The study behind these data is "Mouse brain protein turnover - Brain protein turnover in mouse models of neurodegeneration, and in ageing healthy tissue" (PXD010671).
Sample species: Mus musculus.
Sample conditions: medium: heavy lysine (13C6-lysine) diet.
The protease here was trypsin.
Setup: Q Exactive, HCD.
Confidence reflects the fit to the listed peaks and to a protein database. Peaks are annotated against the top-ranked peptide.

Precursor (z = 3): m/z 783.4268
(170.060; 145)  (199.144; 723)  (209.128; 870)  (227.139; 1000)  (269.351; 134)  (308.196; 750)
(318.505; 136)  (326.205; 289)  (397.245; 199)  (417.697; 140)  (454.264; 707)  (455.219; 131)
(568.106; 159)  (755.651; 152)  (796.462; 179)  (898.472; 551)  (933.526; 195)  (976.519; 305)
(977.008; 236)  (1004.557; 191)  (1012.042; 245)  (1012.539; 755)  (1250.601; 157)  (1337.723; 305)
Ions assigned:
- 796.462: y_7
- 933.526: y_8 +H
- 1004.557: y_9 +A
- 1337.723: y_12 +GYL
- 898.472: y_17^2
- 976.519: y_19^2 +GV
- 1012.042: y_20^2 +A
- 227.139: b_2 +[Delta:H(2)C(2)]-IS
- 326.205: b_3 +V
- 397.245: b_4 +A
- 454.264: b_5 +G
- 209.128: b_2-18
- 308.196: b_3-18
- 199.144: a_2
Sequences that fit:
* [Delta:H(2)C(2)]-ISVAGVTSGNVGYLAHAIHQVTK: low